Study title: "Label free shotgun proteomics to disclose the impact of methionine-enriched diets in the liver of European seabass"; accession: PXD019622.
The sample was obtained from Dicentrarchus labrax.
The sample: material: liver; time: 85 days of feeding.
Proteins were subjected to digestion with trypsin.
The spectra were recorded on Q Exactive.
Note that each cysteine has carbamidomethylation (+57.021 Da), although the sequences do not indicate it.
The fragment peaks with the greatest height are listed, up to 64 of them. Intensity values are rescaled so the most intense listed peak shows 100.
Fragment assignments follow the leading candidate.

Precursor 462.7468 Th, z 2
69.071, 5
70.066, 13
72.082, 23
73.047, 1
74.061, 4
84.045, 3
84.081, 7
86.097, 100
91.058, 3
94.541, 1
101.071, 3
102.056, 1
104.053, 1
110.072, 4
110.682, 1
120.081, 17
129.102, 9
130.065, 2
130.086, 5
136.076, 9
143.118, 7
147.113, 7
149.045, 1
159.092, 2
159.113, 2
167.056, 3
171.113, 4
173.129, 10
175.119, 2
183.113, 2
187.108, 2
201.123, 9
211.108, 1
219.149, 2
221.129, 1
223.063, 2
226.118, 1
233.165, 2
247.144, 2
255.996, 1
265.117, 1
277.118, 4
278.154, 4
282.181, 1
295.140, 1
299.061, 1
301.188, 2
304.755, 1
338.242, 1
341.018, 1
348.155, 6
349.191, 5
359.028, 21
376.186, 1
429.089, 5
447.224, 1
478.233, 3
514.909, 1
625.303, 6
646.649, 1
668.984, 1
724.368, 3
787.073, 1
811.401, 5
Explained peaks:
| m/z | ion |
|---|---|
| 86.097 | Imm-L/I |
| 72.082 | Imm-V |
| 120.081 | Imm-F |
| 173.129 | a2 |
| 201.123 | b2 |
| 129.102 | y1-H2O |
| 147.113 | y1 |
| 84.081 | Imm-K-NH3 |
| 348.155 | internal-FEA |
| 625.303 | y5 |
| 349.191 | y3 |
| 130.086 | y1-NH3 |
| 811.401 | y7 |
| 278.154 | y2 |
| 277.118 | internal-FE |
| 478.233 | y4 |
| 84.045 | Imm-E-H2O |
| 724.368 | y6 |
| 183.113 | b2-H2O |
| 187.108 | internal-SV |
| 247.144 | internal-VF |
| 159.113 | internal-SV-CO |
| 219.149 | internal-VF-CO |
| 104.053 | Imm-M |
| 282.181 | b3-H2O |
| 102.056 | Imm-E |
| 376.186 | internal-VFE |
| 447.224 | internal-VFEA |
Ranked matches:
1. ISVFEAMK - favoured, 80%
2. LSVFEAMK - outside chance, 20%
Measured neutral mass: 923.479 Da